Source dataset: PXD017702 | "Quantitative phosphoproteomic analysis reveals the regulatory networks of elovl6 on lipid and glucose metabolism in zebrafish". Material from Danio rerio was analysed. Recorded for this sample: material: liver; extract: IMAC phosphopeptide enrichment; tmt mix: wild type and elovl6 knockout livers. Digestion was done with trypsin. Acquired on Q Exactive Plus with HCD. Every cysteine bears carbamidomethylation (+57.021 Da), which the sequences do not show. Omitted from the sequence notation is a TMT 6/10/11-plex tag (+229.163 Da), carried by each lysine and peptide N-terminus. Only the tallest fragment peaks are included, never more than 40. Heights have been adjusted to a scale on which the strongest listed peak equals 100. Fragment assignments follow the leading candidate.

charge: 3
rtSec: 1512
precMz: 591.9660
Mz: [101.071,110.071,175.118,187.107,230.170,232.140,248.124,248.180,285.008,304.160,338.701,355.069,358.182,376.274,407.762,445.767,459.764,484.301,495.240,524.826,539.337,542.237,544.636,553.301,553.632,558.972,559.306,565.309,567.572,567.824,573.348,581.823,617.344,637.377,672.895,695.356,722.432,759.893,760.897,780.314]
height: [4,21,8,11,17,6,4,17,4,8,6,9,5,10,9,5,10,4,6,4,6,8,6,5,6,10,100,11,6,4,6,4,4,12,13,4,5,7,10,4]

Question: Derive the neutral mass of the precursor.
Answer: Evaluating 3 × (m/z − 1.00728) gives 1772.876 Da.

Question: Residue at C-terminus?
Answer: R, that is, arginine.

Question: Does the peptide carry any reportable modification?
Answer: Yes. Present: phosphorylation on T9.

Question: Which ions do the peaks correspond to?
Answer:
| m/z | ion |
|---|---|
| 101.07 | immonium Q |
| 175.12 | y1 |
| 230.17 | tag ion |
| 232.14 | y2 |
| 459.76 | b4(2+) |
| 559.31 | prec-H3PO4(3+) |
| 581.82 | b6(2+) |
| 617.34 | b7(2+) |

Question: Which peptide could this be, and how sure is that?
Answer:
  KGCNPFAQT[Phospho]GR, probability 99%

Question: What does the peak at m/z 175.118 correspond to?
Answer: m/z 175.118 is identified as y1, representing the last residue (R), charge 1+.